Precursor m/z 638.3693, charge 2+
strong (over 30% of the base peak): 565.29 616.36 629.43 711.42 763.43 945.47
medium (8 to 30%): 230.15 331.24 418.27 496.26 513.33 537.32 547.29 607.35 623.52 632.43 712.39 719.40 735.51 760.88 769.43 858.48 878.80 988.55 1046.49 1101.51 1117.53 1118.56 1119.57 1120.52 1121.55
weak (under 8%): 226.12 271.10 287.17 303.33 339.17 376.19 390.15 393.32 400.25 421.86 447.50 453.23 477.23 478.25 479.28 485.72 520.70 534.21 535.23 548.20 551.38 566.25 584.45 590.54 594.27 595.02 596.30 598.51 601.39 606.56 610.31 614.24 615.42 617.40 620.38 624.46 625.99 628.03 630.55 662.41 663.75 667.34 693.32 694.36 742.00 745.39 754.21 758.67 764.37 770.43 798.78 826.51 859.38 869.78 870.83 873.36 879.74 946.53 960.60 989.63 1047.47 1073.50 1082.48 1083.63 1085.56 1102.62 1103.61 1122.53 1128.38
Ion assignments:
- y4, 513.33
- y6 +PT, 711.42
- y7 +F, 858.48
- y8 +S, 945.47
- b1 +[TMT6plex]-T, 331.24
- b2 +S, 418.27
- b3 +F, 565.29
- b4 +P, 662.41
- b5 +T, 763.43
- b7 +PQ, 988.55
- b8 +L, 1101.51
- y4-NH3, 496.26
- y6-NH3, 694.36
- b2-H2O, 400.25
- b3-H2O, 547.29
- b5-H2O, 745.39
- b8-H2O, 1083.63
- a3, 537.32
- prec-H2O++, 629.43
- b3-H2O isotope, 548.20
- b3 isotope, 566.25
- y6 isotope, 712.39
- b5 isotope, 764.37
- y7 isotope, 859.38
- y8 isotope, 946.53
- b7 isotope, 989.63
- b8 isotope, 1102.62
Likeliest peptide: [TMT6plex]-TSFPTPQLR
Estimated probability: 99%
Mass error: +4.3 ppm; Matched intensity: 49%; Backbone bonds with an ion: 7 of 8; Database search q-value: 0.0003; Protein match: cGMP-inhibited 3',5'-cyclic phosphodiesterase 3B (Pde3b, Q61409); Protein's organism: Mus musculus; Observed mass: 1274.724 Da

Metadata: Organism: Mus musculus. The digestion used trypsin. Acquisition: CID on LTQ Orbitrap Velos. MS2 resolution: low (0.5 m/z tolerance).